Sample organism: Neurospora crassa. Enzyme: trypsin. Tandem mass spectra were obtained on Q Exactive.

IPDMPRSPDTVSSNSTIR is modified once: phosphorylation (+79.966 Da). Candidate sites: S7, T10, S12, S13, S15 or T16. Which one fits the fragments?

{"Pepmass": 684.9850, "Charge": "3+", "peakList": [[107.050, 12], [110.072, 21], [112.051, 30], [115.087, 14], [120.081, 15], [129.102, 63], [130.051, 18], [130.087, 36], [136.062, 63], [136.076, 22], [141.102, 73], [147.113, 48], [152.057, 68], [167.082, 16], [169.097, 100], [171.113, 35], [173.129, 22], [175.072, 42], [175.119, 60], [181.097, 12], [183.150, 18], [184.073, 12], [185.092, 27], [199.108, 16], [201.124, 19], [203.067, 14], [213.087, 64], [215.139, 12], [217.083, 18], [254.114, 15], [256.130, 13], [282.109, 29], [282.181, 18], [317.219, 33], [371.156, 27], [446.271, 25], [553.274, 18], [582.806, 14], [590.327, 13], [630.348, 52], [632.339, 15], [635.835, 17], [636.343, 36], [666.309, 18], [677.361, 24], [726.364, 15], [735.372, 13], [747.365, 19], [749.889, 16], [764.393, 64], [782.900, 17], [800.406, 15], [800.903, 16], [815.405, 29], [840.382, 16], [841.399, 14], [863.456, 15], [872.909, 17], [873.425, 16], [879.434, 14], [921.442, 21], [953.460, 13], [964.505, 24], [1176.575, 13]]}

The fragment evidence, y9 at 964.505 and y11 at 1176.575, agrees with S7 but not with T10. y7 at 764.393, y8 at 863.456 and y9 at 964.505 can be explained by S7 but not by S12. What is seen for y6 at 677.361, y7 at 764.393 and y9 at 964.505 fits S7 and does not fit S13. The site is S7, and the peptide is written IPDMPRS(+79.97)PDTVSSNSTIR.

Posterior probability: 0.99
Fragment ions:
175.119 y1
183.150 a2
590.327 y5
677.361 y6
747.365 y7-NH3
749.889 y14-H3PO4++
764.393 y7
815.405 y15-H3PO4++
863.456 y8
872.909 y16-H3PO4++
921.442 y17-H3PO4++
964.505 y9
1176.575 y11